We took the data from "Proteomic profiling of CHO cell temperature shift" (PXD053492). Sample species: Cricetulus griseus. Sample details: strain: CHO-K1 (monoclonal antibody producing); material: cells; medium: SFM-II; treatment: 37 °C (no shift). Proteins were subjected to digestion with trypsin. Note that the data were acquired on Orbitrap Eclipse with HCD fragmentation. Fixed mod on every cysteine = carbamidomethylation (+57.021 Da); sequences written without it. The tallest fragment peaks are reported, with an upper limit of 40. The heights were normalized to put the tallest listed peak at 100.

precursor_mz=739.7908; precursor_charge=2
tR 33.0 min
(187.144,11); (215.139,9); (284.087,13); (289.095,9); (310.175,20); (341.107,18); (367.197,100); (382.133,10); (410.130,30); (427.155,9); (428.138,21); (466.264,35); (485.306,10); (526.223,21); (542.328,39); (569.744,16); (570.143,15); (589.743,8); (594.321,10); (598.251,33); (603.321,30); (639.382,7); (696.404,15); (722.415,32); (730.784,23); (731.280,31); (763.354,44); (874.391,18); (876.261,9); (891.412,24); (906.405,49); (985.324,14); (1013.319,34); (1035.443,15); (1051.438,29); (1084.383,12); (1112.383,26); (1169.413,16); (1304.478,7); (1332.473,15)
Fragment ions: y2 (310.18); y3 (367.20); y4 (466.26); y5 (603.32); y6 (763.35); y7 (891.41); y8 (1051.44); y8++ (526.22); y9++ (569.74); y10++ (598.25); b3 (284.09); b4 (341.11); b5 (428.14); b8 (876.26); b9 (1013.32); b10 (1112.38); b11 (1169.41); b12 (1332.47); y7-NH3 (874.39); y10-NH3++ (589.74); b5-H2O (410.13); a9 (985.32); a10 (1084.38); a12 (1304.48); prec-H2O++ (730.78); prec-NH3++ (731.28); CQ internal (289.10)
Assignment: (pyro)-QGDGSCQCHVGYK
Estimated probability: 0.99
Mods: cyclisation to pyroglutamate on the N-terminus | Explained intensity: 74%